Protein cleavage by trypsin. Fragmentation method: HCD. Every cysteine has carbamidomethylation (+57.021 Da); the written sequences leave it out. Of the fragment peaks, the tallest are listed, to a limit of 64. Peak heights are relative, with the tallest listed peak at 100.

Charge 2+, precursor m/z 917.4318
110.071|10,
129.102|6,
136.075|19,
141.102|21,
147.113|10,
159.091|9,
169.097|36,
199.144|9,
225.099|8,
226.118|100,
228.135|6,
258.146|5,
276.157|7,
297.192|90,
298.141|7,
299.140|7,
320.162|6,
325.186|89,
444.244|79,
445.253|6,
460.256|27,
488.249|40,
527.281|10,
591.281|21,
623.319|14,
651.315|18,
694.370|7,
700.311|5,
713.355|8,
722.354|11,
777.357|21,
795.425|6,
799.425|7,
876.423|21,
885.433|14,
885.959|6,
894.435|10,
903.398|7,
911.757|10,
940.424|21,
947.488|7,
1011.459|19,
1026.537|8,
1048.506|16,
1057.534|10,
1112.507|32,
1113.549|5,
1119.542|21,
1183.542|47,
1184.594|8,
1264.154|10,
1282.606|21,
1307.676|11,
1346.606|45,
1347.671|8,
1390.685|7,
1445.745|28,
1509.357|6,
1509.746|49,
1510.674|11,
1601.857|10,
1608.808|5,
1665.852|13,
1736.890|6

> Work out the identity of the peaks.
147.113 y1 +K | 276.157 y2 +E | 444.244 y4 +PA | 591.281 y5 +M(+15.99) | 777.357 y6 +W | 940.424 y7 +Y | 1011.459 y8 +A | 1112.507 y9 +T | 1183.542 y10 +A | 1346.606 y11 +Y | 169.097 b2 +PA | 226.118 b3 +G | 325.186 b4 +V | 488.249 b5 +Y | 651.315 b6 +Y | 722.354 b7 +A | 894.435 b9 +TA | 129.102 y1-H2O | 258.146 y2-H2O | 527.281 y5-CH4SO | 1048.506 y9-CH4SO | 1119.542 y10-CH4SO | 1282.606 y11-CH4SO | 876.423 b9-H2O | 141.102 a2 | 297.192 a4 | 460.256 a5 | 623.319 a6 | 885.433 p-CH4SO^2+ | 228.135 internal AGV | 298.141 internal PAE | 320.162 internal GVY | 136.075 Imm-Y | 159.091 Imm-W

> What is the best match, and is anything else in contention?
PAGVYYATAYWM(+15.99)PAEK (secure, 99%)

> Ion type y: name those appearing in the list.
y1, y2, y4, y5, y6, y7, y8, y9, y10 and y11.

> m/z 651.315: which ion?
It is b6 at m/z 651.315: the first 6 residues (PAGVYY), charge 1+.

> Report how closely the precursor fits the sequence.
The deviation from the calculated m/z of 917.4295 is +2.6 ppm.